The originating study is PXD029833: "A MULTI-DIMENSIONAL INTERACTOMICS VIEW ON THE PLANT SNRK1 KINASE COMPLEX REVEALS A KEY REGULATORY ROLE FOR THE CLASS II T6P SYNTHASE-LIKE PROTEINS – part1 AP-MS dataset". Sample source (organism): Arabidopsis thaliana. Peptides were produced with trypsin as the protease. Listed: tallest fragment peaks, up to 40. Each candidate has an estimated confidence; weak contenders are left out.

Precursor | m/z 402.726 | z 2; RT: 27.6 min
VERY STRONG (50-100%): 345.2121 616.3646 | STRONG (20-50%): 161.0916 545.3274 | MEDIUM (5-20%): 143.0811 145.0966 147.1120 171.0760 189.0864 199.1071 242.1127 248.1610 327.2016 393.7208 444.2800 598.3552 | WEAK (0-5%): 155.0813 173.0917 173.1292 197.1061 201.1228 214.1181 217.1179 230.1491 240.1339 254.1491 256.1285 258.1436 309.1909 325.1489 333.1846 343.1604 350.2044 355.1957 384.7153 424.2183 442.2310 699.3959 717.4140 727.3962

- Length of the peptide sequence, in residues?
  8 amino acid residues.

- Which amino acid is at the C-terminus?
  Lysine, K.

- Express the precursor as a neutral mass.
  Applying (m/z − 1.00728) × 2 yields 803.437 Da.

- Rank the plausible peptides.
  STATVPTK
Match probability: 99%
Close rivals: none in contention

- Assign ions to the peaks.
  145.0966: TA-CO internal; 147.1120: y1; 155.0813: TA-H2O internal; 161.0916: a2; 171.0760: b2-H2O; 173.0917: TA internal; 173.1292: TV-CO internal; 189.0864: b2; 199.1071: PT internal; 201.1228: TV internal; 230.1491: y2-H2O; 242.1127: b3-H2O; 248.1610: y2; 327.2016: y3-H2O; 343.1604: b4-H2O; 345.2121: y3; 350.2044: y7-H2O++; 393.7208: precursor-H2O++; 442.2310: b5-H2O; 444.2800: y4; 545.3274: y5; 598.3552: y6-H2O; 616.3646: y6; 699.3959: y7-H2O; 717.4140: y7

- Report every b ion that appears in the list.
  b2.

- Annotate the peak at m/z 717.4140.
  The m/z 717.4140 peak is y7, meaning the last 7 residues (TATVPTK), charge 1+.

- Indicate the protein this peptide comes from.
  Alpha,alpha-trehalose-phosphate synthase [UDP-forming] 5 (TPS5, O23617), residues 852 to 859 (other genes whose proteins hold it: 1).